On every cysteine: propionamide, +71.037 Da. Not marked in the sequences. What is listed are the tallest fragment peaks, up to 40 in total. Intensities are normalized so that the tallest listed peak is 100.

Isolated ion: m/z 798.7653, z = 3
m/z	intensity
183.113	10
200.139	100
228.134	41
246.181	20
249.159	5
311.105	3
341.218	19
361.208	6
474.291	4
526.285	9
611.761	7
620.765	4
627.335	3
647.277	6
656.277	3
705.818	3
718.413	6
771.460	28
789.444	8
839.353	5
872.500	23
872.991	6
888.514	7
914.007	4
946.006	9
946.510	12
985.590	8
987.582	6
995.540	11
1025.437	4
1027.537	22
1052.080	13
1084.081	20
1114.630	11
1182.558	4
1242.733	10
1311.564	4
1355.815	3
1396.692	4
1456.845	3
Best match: NILYM(+15.99)ASETIKELTPSLLDVK (confidence 99%)
Modifications: oxidation on M5; Mass error: -1.0 ppm; Cleavages seen: 12 of 20; Observed mass: 2393.274 Da; Stretches of unproven order: N1-I2, M5-T9, P15-L17, V20-K21
Matched peaks:
mz,ion
200.139,a2
228.134,b2
246.181,y2
311.105,int. YM(+15.99)
341.218,b3
361.208,y3
474.291,y4
526.285,int. PSLLD
771.460,y7
872.500,y8
914.007,y17-CH4SO(2+)
946.006,y17(2+)
946.510,y17(2+) iso1
985.590,y9
995.540,y18-CH4SO(2+)
1027.537,y18(2+)
1052.080,y19-CH4SO(2+)
1084.081,y19(2+)
1114.630,y10
1242.733,y11
1355.815,y12
Probable second peptide in the scan: DSDHGDVLWNTAVVVASSGAVLGK, charge 3, m/z 799.74; its peaks: y8 718.413, y9 789.444, b8 839.353, y10 888.514, y11 987.582, b9 1025.437, b12 1311.564

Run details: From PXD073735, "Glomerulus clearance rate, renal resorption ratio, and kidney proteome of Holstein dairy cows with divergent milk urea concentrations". The biological material was derived from Bos taurus. Conditions of this sample: strain: German Holstein; material: kidney cortex and medulla; medium: total mixed ration, 15% crude protein. Protease for the digest: trypsin. Instrument = Q Exactive HF.